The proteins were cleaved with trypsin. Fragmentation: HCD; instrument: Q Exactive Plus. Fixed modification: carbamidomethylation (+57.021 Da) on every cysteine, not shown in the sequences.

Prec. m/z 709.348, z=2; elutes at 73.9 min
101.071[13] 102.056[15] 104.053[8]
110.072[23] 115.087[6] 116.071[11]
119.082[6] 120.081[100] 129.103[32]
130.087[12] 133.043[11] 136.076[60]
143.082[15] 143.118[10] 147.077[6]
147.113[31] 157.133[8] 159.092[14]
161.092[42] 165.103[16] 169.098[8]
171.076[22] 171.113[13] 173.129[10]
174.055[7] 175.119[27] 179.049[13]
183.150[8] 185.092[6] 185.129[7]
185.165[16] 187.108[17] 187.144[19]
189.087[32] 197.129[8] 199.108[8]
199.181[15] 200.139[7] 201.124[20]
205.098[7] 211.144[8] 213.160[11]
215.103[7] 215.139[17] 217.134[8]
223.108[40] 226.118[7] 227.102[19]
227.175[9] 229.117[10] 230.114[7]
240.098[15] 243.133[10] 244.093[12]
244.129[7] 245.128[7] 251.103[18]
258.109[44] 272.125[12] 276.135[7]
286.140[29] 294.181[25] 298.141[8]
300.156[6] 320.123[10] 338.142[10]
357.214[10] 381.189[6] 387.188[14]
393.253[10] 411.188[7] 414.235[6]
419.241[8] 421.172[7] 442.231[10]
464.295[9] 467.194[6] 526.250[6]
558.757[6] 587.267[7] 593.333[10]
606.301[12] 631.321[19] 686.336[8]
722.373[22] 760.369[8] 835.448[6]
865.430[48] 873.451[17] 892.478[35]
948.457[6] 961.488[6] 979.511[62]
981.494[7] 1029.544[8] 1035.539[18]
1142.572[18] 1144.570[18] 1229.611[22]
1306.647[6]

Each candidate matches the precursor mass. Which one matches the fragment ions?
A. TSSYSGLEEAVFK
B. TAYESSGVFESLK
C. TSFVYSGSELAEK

The answer is A, TSSYSGLEEAVFK.

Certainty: firm
Fragment assignments:
mz,ion
102.056,immonium E
120.081,immonium F
129.103,y1-H2O
130.087,y1-NH3
136.076,immonium Y
147.113,y1
161.092,a2
171.076,b2-H2O
189.087,b2
258.109,b3-H2O
294.181,y2
300.156,GLE internal
387.188,SGLE internal
393.253,y3
421.172,b4-H2O
593.333,y5
606.301,y11-H2O^2
722.373,y6
892.478,y8
979.511,y9
1142.572,y10
1229.611,y11